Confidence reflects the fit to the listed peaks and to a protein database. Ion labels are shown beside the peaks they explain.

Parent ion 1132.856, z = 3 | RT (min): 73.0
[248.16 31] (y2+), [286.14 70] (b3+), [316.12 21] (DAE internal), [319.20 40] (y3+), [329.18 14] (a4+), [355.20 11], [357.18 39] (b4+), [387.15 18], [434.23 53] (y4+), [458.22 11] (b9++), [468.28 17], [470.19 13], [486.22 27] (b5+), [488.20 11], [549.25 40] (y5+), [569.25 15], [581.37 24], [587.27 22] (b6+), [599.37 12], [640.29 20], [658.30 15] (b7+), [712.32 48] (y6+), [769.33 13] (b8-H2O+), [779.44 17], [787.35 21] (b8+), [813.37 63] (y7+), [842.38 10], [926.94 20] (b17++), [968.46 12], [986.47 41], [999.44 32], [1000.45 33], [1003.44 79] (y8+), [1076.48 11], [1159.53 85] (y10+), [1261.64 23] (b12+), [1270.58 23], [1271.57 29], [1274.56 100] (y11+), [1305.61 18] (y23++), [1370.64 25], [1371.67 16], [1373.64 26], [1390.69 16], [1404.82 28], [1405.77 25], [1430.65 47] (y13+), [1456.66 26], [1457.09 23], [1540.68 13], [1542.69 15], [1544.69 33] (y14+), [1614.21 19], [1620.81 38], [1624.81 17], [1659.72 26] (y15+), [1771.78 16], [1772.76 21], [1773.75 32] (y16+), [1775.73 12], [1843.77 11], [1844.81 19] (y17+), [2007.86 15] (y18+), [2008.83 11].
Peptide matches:
1. AVDAETAEKAFKQYANDNGVDGVW(+3.99)TYDDATK - good
Modified residues: oxidation to kynurenine on W24
Chemical formula: C147H218N38O55
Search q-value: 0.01
Measured neutral mass: 3395.546 Da
Residues whose order the peaks leave open: A1-D3, A10-K12, G19-V20, G22-V23, T30-K31

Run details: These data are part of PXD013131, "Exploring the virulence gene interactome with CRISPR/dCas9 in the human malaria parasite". The sample material stems from Plasmodium falciparum 3D7. The sample: strain: 3D7. Enzymatic digestion was performed using trypsin. MS instrument: Q Exactive HF-X | fragmentation: HCD.